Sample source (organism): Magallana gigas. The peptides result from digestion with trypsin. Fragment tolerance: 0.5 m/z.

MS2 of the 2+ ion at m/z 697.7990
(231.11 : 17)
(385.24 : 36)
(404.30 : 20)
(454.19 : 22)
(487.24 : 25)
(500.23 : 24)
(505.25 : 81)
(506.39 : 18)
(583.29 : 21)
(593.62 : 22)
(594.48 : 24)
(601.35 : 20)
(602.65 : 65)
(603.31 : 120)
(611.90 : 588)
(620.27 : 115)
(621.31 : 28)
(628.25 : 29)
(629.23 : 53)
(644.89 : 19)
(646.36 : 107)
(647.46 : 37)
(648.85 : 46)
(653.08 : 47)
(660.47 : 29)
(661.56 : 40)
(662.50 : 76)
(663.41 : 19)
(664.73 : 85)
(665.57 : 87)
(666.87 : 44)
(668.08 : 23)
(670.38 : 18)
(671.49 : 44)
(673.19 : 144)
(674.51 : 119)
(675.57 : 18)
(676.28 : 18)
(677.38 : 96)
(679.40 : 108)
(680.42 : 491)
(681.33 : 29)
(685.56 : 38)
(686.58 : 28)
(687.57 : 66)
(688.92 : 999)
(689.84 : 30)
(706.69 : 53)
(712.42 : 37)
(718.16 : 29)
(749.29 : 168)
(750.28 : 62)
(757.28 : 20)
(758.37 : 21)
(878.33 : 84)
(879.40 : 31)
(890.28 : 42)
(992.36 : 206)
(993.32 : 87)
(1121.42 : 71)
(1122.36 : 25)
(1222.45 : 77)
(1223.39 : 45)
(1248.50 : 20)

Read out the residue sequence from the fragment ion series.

The precursor at m/z 697.7990, charge 2+, has a neutral mass of 1393.583 Da.

Take water plus a proton (19.018) as the start and read the y series from the C-terminus:
y 404.30: +385.28 = an unassigned stretch
y 505.25: +100.95 = T
y 620.27: +115.02 = D
y 749.29: +129.02 = E
y 878.33: +129.04 = E
y 992.36: +114.03 = N
y 1121.42: +129.06 = E
y 1222.45: +101.03 = T
From the final y ion to the whole peptide (MH+): 172.14 = a gap that fits A + T, or D + G (order open)

b fragments, read from the N-terminus, starting with one proton (1.007):
b 646.36: +645.35 = an unassigned stretch
b 890.28: +243.92 = a gap that fits D + E, or F + P, or L/I + M, or M(+15.99) + P (order open)
b 1248.50: +358.22 = an unassigned stretch
End of the b ladder to MH+ - H2O: 128.08 = K/Q

Joining the ladders at b 1248.50 and y 404.30: 257.20 = a gap that fits A + W, or C(+57.02) + P, or E + K/Q, or R + T (order open)

That gives <172.14>TENEEDT<257.20>(K/Q); these steps do not settle the rest.

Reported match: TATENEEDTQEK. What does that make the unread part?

172.14: TA, 172.085 by calculation
257.20: QE, 257.101 by calculation
Calculated mass 1393.584 Da; observed 1393.583 Da.

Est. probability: 0.99
Marked peaks:
ion	m/z
p-H2O++	688.92
y10++	611.90
y8	992.36
y6	749.29
y5	620.27
b6	646.36
y8 isotope	993.32
y7	878.33
y4	505.25
y10	1222.45
y9	1121.42
y6 isotope	750.28
b6-NH3	629.23
y10 isotope	1223.39
b8	890.28
b6 isotope	647.46
b4-H2O	385.24
y7 isotope	879.40
b6-H2O	628.25
y5 isotope	621.31
y4-H2O	487.24
y9 isotope	1122.36
b5-NH3	500.23
b7-NH3	758.37
y3	404.30
b7-H2O	757.28
b11	1248.50
y4 isotope	506.39